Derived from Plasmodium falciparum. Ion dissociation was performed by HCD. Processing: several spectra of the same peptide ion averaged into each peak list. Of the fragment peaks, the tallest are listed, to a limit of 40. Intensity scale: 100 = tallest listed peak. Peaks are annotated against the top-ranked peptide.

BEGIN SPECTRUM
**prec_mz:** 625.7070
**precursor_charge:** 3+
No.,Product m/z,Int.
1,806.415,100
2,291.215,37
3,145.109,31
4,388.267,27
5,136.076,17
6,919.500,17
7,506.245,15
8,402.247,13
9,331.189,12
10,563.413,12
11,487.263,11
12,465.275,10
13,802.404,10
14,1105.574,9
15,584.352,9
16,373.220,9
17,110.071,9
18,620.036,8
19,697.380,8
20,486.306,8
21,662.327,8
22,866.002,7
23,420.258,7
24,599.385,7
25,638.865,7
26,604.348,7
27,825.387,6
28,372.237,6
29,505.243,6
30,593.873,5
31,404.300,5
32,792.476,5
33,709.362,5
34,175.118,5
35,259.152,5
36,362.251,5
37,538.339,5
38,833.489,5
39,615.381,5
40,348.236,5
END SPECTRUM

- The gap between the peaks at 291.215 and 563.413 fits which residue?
  Between the peaks lies a gap of 272.198, matching lysine (K) with an iTRAQ 4-plex tag, for which the residue mass is 272.197.

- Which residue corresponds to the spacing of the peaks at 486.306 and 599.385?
  The residue matching the gap of 113.079 is leucine or isoleucine (L/I), residue mass 113.084.

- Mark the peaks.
  291.215 is y1, 563.413 is y2, 792.476 is y4, 465.275 is y5++, 638.865 is y8++, 373.220 is b2, 486.306 is b3, 599.385 is b4, 833.489 is b6, 620.036 is precursor-NH3+++, 110.071 is imm(H), 136.076 is imm(Y), 145.109 is tag ion

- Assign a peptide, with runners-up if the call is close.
  (itraq4)-LDILYALHNDK(itraq4)K(itraq4)
Certainty: near certain

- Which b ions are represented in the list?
  b2, b3, b4 and b6.

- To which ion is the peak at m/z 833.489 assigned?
  The peak at m/z 833.489 is b6: the first 6 residues (LDILYA), charge 1+.

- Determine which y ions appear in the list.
  y1, y2, y4, y5 and y8.